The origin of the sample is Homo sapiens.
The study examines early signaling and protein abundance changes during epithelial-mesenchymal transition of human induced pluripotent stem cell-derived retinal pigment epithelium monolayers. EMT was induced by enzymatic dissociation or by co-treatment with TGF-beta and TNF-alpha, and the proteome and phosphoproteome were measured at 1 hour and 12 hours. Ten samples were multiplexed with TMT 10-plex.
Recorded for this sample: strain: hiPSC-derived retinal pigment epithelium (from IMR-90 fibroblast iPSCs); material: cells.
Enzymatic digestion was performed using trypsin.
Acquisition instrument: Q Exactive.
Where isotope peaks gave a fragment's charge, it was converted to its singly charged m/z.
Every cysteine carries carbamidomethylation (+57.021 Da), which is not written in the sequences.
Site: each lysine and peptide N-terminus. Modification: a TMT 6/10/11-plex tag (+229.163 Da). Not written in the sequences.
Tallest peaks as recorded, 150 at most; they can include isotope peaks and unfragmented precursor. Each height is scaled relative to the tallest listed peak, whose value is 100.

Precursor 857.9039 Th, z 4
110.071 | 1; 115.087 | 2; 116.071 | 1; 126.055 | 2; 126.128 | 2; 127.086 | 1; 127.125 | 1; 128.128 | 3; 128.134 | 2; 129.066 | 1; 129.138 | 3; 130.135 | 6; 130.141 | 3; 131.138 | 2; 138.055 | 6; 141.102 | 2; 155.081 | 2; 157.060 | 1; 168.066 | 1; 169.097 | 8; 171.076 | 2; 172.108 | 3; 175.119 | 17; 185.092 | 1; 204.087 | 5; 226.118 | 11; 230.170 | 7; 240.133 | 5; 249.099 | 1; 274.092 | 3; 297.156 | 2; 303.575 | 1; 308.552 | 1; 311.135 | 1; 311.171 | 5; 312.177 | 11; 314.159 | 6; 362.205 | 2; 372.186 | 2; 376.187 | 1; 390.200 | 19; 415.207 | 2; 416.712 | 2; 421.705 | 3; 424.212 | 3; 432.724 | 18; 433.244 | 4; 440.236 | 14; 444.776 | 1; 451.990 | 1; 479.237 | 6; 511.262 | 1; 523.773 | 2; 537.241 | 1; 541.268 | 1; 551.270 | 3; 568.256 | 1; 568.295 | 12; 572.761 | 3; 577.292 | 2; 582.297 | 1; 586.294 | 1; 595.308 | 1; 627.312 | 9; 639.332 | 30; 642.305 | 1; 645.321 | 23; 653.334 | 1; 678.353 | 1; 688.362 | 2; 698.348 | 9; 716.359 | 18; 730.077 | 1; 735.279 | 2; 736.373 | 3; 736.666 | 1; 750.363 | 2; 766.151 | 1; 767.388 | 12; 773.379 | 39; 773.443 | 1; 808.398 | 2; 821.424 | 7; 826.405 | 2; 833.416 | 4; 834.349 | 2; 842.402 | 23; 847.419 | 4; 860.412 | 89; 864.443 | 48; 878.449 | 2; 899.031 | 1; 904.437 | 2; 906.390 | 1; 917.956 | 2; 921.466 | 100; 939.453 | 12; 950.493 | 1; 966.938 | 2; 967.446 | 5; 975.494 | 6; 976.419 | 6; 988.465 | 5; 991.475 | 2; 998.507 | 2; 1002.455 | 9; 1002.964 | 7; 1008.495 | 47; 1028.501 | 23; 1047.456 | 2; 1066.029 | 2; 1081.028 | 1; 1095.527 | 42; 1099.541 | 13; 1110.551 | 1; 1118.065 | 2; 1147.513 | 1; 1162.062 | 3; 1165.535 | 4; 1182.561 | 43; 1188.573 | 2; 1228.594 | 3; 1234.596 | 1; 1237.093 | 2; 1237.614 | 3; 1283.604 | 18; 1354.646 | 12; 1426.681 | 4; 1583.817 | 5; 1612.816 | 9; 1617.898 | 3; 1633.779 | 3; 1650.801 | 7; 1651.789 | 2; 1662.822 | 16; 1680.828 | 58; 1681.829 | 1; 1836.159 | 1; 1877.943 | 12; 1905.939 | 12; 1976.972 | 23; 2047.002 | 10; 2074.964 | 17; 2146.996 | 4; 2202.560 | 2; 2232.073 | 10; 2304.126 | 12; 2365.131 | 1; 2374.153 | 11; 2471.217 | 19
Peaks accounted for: y1 +R (175.12); y2 +H (312.18); y3 +Q (440.24); y4 +Q (568.30); y5 +A (639.33); y6 +Q (767.39); y7 +P (864.44); y7++ (432.72); y8 +G (921.47); y9 +S (1008.50); y10 +S (1095.53); y11 +S (1182.56); y12 +T (1283.60); y12++ (642.31); y13 +A (1354.65); y17 (1650.80); y23++ (1165.54); b1 +C (390.20); b4 +APS (645.32); b5 +A (716.36); b6 +G (773.38); b7 +S (860.41); b9 +PA (1028.50); b10 +A (1099.54); b18++ (966.94); b19++ +A (1002.46); b20 +A (2074.96); y4-NH3 (551.27); y6-NH3 (750.36); y7-NH3 (847.42); y7-NH3++ (424.21); y8-NH3 (904.44); y9-NH3 (991.48); y17-NH3 (1633.78); y22-H3PO4++ (1081.03); y23-H3PO4 (2232.07); y25-H3PO4 (2374.15); y26-H3PO4 (2471.22); b4-H2O (627.31); b5-H2O (698.35); b7-H2O (842.40); b8-H2O (939.45); b16-H3PO4 (1680.83); b18-H3PO4++ (917.96); b19-H3PO4 (1905.94); b20-H3PO4 (1976.97); b24-H3PO4++ (1162.06); a1 (362.21); a2 (433.24); a5 (688.36); prec-H3PO4++++ (833.42); PG-CO internal (127.09); AG internal (129.07); AP-CO internal (141.10); PG internal (155.08); AP internal (169.10); PS internal (185.09); PQ internal (226.12); PAA internal (240.13); PQA internal (297.16); PAAA internal (311.17); H immonium (110.07); cleaved tag (230.17); reporter (126.13); reporter (127.13); reporter (128.13); reporter (128.13); reporter (129.14); reporter (130.14); reporter (130.14); reporter (131.14); b18++ isotope (967.45); b19++ isotope (1002.96); b16-H3PO4 isotope (1681.83)
Call: CAPSAGSPAAAVGRES[Phospho]PGAAATSSSGPQAQQHR - confident
Theoretical neutral mass: 3427.5891 Da | Mass error: -0.8 ppm | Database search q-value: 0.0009 | Protein: 7SK snRNA methylphosphate capping enzyme (MEPCE, Q7L2J0) | Position in protein: 54-86 | Stretches of unproven order: A2-S4, P8-A9, A11-S16, P17-G18